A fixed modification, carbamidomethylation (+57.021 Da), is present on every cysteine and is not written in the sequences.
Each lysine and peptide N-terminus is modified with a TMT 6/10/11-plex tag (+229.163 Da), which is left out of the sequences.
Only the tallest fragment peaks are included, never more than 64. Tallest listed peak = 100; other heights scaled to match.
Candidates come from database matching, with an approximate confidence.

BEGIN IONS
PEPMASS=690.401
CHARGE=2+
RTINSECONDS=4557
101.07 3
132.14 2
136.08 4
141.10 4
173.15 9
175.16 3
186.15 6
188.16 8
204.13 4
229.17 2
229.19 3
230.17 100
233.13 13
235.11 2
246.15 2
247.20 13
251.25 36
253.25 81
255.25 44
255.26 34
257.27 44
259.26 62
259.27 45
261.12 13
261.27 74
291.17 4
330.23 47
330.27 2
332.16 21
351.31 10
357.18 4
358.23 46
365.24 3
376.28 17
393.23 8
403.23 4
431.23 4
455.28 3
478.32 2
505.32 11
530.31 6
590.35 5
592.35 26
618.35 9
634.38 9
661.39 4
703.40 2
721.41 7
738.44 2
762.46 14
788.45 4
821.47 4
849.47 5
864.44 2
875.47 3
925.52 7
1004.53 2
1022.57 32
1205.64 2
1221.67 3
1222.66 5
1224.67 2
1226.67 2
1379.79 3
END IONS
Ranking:
* QPYAVSEK (secure)
Intensity explained: 38%
Bond coverage: 6 of 7
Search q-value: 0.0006
Assigned peaks:
- cleaved tag, 230.17
- a1, 330.23
- b1, 358.23
- y7, 1022.57
- y3, 592.35
- internal-PYA, 332.16
- y1, 376.28
- y5, 762.46
- y2, 505.32
- b3, 618.35
- y6, 925.52
- a3, 590.35
- b5, 788.45
- Imm-Y, 136.08
- internal-PYAV, 431.23
- b2, 455.28
- precursor, 1379.79
- Imm-Q, 101.07
- b7, 1004.53

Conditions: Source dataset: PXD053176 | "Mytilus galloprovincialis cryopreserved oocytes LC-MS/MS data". Source species: Mytilus galloprovincialis. The sample: material: oocytes; multiplexed conditions: seawater control, DMSO 1.5 M, ethylene glycol 1.5 M, each cryoprotectant with flash freezing or monitored slow freezing; fraction: 4. Peptides were produced with trypsin as the protease. The peptides were measured on LTQ Orbitrap Elite.